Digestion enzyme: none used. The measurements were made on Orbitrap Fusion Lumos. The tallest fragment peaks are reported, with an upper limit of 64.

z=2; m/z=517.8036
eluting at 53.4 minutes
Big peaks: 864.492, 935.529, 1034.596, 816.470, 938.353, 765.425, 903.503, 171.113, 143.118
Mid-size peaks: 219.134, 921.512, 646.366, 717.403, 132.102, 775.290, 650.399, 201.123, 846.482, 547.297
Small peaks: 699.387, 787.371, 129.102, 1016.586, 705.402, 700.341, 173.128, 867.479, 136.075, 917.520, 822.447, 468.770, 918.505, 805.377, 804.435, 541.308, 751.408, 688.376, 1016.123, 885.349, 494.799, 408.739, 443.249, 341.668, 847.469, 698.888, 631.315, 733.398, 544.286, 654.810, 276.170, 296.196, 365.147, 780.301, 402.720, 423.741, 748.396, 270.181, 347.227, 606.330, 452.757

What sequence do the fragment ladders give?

From precursor m/z 517.8036 and charge 2+, the neutral mass comes to 1033.593 Da.

y ions in order from the C-terminus, measured from water plus a proton (19.018):
y1 132.102: +113.084 = L/I
y2 219.134: +87.032 = S
y3 347.227: +128.093 = K
y5 650.399: +303.172 = perhaps F + R (order unknown)
y6 765.425: +115.026 = D
y7 864.492: +99.067 = V
y8 935.529: +71.037 = A
MH+ exceeds the last y ion by 99.07, corresponding to V

b series, reading in from the N-terminus, initial value a proton (1.007):
b2 171.113: +170.106 = perhaps A + V, or G + L/I (order unknown)
b3 270.181: +99.068 = V
b5 541.308: +271.127 = perhaps D + R (order unknown)
b6 688.376: +147.068 = F
b7 816.470: +128.094 = K
b8 903.503: +87.033 = S
Last b ion to whole peptide (MH+, less water): 113.09 = L/I

Between the cleavages of b 541.308 and y 650.399, by the precursor mass: 156.10 = R

For the matched peptide, VAVDRFKSL, the calculated mass is 1033.592 Da. The steps do not tell L from I, so the letters chosen there are not shown by the ladders.

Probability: 0.99
Annotated peaks: y1 +L at 132.102; y2 +S at 219.134; y3 +K at 347.227; y5 +RF at 650.399; y6 +D at 765.425; y7 +V at 864.492; y8 +A at 935.529; b2 +VA at 171.113; b3 +V at 270.181; b5 +DR at 541.308; b6 +F at 688.376; b7 +K at 816.470; b7++ at 408.739; b8 +S at 903.503; y2-H2O at 201.123; y6-NH3 at 748.396; y7-H2O at 846.482; y7-NH3 at 847.469; y7-H2O++ at 423.741; y8-H2O at 917.520; y8-NH3 at 918.505; b8-H2O++ at 443.249; a2 at 143.118; precursor at 1034.596; int(FK) at 276.170; int(DRFK) at 547.297